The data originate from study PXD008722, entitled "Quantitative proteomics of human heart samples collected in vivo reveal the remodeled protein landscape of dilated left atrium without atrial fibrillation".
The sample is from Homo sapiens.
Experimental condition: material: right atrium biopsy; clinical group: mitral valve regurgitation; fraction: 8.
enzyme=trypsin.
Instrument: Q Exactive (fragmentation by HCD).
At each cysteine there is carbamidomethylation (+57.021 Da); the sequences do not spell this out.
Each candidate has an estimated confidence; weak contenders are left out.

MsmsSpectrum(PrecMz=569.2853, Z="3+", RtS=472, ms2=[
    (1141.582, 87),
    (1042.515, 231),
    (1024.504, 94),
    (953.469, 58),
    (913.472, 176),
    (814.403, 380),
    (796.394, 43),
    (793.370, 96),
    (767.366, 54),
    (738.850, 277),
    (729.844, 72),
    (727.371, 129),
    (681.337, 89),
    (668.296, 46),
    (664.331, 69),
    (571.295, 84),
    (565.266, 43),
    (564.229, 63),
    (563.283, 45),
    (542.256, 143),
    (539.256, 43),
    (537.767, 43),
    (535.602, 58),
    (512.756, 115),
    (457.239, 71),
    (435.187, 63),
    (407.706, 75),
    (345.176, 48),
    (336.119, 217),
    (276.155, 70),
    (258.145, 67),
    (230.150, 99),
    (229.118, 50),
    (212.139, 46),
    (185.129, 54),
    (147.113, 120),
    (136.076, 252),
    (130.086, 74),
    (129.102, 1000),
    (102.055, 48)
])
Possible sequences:
1) TKDGYVEVSGKHEEK	near certain
Mods: none; Elemental formula: C73H116N20O27; Calculated monoisotopic mass: 1704.8319 Da; Matched intensity: 93%; Bond coverage: 11 of 14; Taxon: Homo sapiens; Neutral mass: 1704.834 Da
Interpreted peaks: 147.11: y1, 276.16: y2, 542.26: y4, 727.37: y6, 814.40: y7, 407.71: y7++, 913.47: y8, 457.24: y8++, 1042.52: y9, 1141.58: y10, 571.30: y10++, 681.34: y12++, 738.85: y13++, 535.60: y14+++, 230.15: b2, 345.18: b3, 565.27: b5, 664.33: b6, 793.37: b7, 129.10: y1-H2O, 130.09: y1-NH3, 258.15: y2-H2O, 796.39: y7-H2O, 1024.50: y9-H2O, 512.76: y9-H2O++, 729.84: y13-H2O++, 212.14: b2-H2O, 563.28: parent-H2O+++, 229.12: VE internal, 336.12: DGY internal, 435.19: DGYV internal, 102.06: Imm-E, 136.08: Imm-Y